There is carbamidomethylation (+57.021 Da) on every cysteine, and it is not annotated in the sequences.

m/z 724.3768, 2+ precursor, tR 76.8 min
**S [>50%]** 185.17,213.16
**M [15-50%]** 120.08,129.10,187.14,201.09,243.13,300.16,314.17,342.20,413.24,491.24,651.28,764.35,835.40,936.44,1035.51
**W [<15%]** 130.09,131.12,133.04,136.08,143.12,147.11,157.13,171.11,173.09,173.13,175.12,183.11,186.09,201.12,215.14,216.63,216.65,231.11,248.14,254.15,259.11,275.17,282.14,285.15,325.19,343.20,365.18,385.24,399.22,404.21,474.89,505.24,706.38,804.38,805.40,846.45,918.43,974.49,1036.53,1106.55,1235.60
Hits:
1. VLEAVTALCSEGAK - almost certain, 99%
Modifications: only the fixed ones; Mass error: +0.1 ppm; Explained intensity: 71%; Backbone bonds with an ion: 11 of 13; Protein match: Peptidase M24 domain-containing protein (KXV57_009078, A0A229XZ62); Species: Aspergillus fumigatus
Peaks accounted for:
129.10: y1-H2O
130.09: y1-NH3
133.04: immonium C(cam)
143.12: int. AV-CO
147.11: y1
171.11: int. AV
173.09: int. TA
185.17: a2
201.09: int. EA
201.12: y2-NH3
213.16: b2
215.14: int. LE-CO
243.13: int. LE
275.17: y3
282.14: int. EAV-H2O
300.16: int. EAV
314.17: int. LEA
342.20: b3
343.20: int. AVTA
404.21: y4
413.24: b4
491.24: y5
651.28: y6
764.35: y7
835.40: y8
918.43: y9-H2O
936.44: y9
1035.51: y10
1106.55: y11
1235.60: y12

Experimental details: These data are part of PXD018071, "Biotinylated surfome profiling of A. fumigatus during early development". Organism of origin: Aspergillus fumigatus CEA10. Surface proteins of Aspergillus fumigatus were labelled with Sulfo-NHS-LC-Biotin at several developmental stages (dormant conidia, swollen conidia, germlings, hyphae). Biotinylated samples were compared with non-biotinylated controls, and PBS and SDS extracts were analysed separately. Experimental condition: strain: CEA10; extract: SDS buffer extract. Protein cleavage by trypsin. The spectra were recorded on Q Exactive HF.